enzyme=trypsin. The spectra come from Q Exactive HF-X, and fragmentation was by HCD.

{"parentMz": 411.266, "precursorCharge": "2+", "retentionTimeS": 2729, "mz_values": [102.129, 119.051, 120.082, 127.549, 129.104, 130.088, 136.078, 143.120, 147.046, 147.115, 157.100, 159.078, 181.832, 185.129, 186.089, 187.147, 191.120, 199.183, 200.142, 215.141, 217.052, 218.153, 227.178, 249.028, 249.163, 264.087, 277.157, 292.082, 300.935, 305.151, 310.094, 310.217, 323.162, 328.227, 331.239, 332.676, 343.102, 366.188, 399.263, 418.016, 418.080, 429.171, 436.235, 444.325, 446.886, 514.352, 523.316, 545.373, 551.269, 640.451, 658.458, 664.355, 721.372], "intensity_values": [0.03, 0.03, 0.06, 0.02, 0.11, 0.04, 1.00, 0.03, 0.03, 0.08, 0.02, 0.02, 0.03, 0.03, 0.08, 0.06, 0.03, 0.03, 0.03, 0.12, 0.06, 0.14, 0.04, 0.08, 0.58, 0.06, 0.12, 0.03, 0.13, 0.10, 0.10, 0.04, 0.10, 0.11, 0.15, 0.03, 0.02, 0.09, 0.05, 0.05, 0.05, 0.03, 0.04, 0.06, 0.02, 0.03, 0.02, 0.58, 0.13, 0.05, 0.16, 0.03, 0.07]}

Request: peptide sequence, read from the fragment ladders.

With a charge of 2+, the precursor at m/z 411.266 amounts to 820.517 Da as a neutral molecule.

y series, read from the C-terminus, starting from water plus a proton (19.018):
y1 147.115: +128.097 = K
y2 218.153: +71.038 = A
y3 331.239: +113.086 = L/I
y4 444.325: +113.086 = L/I
y5 545.373: +101.048 = T
y6 658.458: +113.085 = L/I
The gap from the last y ion to the whole peptide (MH+) is 163.07, which corresponds to Y

Matched peptide: YLTLLAK. Calculated mass: 820.506 Da. The mass differences alone cannot distinguish L from I.

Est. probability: 99%
Peaks accounted for: {"147.115": "y1", "218.153": "y2", "331.239": "y3", "444.325": "y4", "545.373": "y5", "658.458": "y6", "277.157": "b2", "129.104": "y1-H2O", "130.088": "y1-NH3", "200.142": "y2-H2O", "640.451": "y6-H2O", "249.163": "a2", "185.129": "internal LA", "187.147": "internal LT-CO", "199.183": "internal LL-CO", "215.141": "internal LT", "227.178": "internal LL", "310.217": "internal LTL-H2O", "328.227": "internal LTL", "399.263": "internal TLLA", "136.078": "immonium Y"}